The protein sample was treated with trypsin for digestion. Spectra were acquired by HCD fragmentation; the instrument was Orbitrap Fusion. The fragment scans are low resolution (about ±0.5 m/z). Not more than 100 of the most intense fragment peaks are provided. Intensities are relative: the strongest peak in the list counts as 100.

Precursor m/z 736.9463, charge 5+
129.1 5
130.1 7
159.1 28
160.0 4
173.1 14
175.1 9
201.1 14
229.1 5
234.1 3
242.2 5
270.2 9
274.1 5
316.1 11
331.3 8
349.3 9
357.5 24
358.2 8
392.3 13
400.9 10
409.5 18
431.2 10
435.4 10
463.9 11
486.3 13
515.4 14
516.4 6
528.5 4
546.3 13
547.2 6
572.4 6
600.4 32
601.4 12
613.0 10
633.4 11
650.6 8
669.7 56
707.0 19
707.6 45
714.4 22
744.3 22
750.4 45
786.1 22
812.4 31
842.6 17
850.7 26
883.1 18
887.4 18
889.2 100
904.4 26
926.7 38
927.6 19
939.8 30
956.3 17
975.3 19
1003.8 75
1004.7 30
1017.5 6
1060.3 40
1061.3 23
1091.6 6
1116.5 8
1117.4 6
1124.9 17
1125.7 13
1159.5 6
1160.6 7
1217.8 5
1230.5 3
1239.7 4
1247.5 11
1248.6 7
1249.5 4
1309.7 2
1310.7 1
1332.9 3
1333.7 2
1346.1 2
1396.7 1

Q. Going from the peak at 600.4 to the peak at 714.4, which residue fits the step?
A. The separation is 114.0, consistent with asparagine (N) at residue mass 114.0.

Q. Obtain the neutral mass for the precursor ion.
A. Result 3679.695 Da; calc: (m/z − 1.00728) × 5.

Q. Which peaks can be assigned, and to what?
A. 129.1 (a1), 159.1 (immonium W), 175.1 (y1), 242.2 (a2), 270.2 (b2), 409.5 (b7 2+), 486.3 (b4), 546.3 (y9 2+), 572.4 (a5), 600.4 (b5), 601.4 (b5 iso1), 633.4 (y5), 650.6 (y18 3+), 669.7 (y19 3+), 714.4 (b6), 750.4 (y21 3+), 786.1 (y14 2+), 812.4 (y22 3+), 842.6 (y15 2+), 850.7 (y23 3+), 887.4 (b8-NH3), 889.2 (y24 3+), 904.4 (b8), 926.7 (y25 3+), 939.8 (y17 2+), 975.3 (y18 2+), 1003.8 (y19 2+), 1017.5 (b9), 1060.3 (y20 2+), 1091.6 (y9), 1124.9 (y21 2+), 1217.8 (y22 2+), 1230.5 (b11-NH3), 1247.5 (b11), 1248.6 (b11 iso1), 1309.7 (y11), 1310.7 (y11 iso1), 1332.9 (y24 2+), 1396.7 (y12)

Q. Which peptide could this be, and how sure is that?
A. RLSENNCSLDDWEIGAGHLSSSAFNSEKNESKR [almost certain, 99%]

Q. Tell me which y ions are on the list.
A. y1, y5, y9, y11, y12, y14, y15, y17, y18, y19, y20, y21, y22, y23, y24 and y25.

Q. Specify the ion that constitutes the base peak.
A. m/z: 889.2 | Ion: y24 3+ | Description: the last 24 residues (DDWEIGAGHLSSSAFNSEKNESKR), charge 3+

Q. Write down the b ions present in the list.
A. b2, b4, b5, b6, b7, b8, b9 and b11.

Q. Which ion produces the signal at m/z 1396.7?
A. The ion observed at m/z 1396.7 is y12. It represents the last 12 residues (SAFNSEKNESKR), charge 1+.